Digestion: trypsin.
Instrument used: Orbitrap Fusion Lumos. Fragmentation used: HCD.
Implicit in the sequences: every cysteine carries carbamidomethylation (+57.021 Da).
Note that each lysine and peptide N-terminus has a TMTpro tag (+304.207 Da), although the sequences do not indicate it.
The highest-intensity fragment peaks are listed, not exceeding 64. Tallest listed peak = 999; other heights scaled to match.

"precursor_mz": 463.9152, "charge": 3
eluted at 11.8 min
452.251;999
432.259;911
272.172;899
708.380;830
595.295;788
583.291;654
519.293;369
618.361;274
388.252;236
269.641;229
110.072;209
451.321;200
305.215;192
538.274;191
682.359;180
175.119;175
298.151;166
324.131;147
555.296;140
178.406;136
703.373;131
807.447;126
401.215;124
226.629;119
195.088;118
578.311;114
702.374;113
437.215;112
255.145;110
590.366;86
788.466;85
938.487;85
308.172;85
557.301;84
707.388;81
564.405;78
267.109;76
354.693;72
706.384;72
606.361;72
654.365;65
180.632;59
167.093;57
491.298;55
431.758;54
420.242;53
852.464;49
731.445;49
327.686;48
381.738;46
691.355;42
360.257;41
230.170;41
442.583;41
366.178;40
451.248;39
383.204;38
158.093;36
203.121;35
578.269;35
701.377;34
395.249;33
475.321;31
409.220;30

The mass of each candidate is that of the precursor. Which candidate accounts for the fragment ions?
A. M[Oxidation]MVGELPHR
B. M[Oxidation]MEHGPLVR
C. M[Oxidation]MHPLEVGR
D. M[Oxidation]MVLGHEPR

Selected: D, M[Oxidation]MVLGHEPR. Ion types: b and y; matched: 8 for A, 5 for B, 5 for C and 15 for D.

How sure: secure
Fragment annotation: H immonium at 110.072, y1-NH3+ at 158.093, GH-CO internal at 167.093, y1+ at 175.119, GH internal at 195.088, y2-NH3+ at 255.145, HE internal at 267.109, y4++ at 269.641, y2+ at 272.172, y5++ at 298.151, intact tag at 305.215, LGH internal at 308.172, GHE internal at 324.131, y6++ at 354.693, y3-H2O+ at 383.204, y3+ at 401.215, LGHE internal at 437.215, precursor-CH4SO+++ at 442.583, b1+ at 452.251, b2-CH4SO+ at 519.293, y4+ at 538.274, a2+ at 555.296, y5-NH3+ at 578.269, b2+ at 583.291, y5+ at 595.295, b3-CH4SO+ at 618.361, a3+ at 654.365, b3+ at 682.359, y6-NH3+ at 691.355, y6+ at 708.380, b4-CH4SO+ at 731.445, b5-CH4SO+ at 788.466, y7+ at 807.447, b5+ at 852.464, y8+ at 938.487